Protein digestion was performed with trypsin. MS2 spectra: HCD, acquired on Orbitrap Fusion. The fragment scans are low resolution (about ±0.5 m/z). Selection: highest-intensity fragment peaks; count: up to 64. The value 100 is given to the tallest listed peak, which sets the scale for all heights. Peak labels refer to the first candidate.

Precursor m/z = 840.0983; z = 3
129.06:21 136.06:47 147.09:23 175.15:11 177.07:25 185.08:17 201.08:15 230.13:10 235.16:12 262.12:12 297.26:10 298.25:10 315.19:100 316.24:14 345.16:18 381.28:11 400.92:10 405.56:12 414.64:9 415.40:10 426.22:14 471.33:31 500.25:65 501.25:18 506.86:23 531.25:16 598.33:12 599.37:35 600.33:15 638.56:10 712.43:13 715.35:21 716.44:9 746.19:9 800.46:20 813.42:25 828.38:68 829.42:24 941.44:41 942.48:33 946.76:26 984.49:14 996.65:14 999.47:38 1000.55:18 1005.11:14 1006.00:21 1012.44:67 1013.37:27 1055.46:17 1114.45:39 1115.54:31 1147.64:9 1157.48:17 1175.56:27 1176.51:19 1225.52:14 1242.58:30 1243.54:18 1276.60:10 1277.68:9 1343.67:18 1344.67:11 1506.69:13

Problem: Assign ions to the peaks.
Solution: 129.06 [y1-H2O+] | 136.06 [immonium Y] | 147.09 [y1+] | 201.08 [y2-NH3+] | 315.19 [y3+] | 414.64 [b8++] | 426.22 [y4-NH3+] | 471.33 [b9++] | 500.25 [y5+] | 501.25 [y5+ isotope] | 506.86 [b10++] | 531.25 [b5+] | 599.37 [y6+] | 600.33 [y6+ isotope] | 712.43 [y7+] | 715.35 [b7+] | 716.44 [b7+ isotope] | 813.42 [y8+] | 828.38 [b8+] | 829.42 [b8+ isotope] | 941.44 [b9+] | 942.48 [y9+] | 984.49 [a10+] | 999.47 [y10+] | 1000.55 [y10+ isotope] | 1012.44 [b10+] | 1013.37 [b10+ isotope] | 1114.45 [y11+] | 1115.54 [y11+ isotope] | 1157.48 [b11-H2O+] | 1175.56 [b11+] | 1176.51 [b11+ isotope] | 1225.52 [y12-NH3+] | 1242.58 [y12+] | 1243.54 [y12+ isotope] | 1276.60 [b12+] | 1277.68 [b12+ isotope] | 1343.67 [y13+] | 1344.67 [y13+ isotope] | 1506.69 [y14+]

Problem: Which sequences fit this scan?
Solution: GDRTTPSIIAYTQDGETLVGQPAK - 0.99

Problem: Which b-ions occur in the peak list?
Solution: b5, b7, b8, b9, b10, b11 and b12.

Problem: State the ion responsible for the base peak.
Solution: At m/z 315.19 the ion is y3+, which denotes the last 3 residues (PAK), charge 1+.

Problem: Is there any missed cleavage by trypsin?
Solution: n = 1; after R3.

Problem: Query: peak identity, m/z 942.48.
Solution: At m/z 942.48 the ion is y9+, which denotes the last 9 residues (ETLVGQPAK), charge 1+.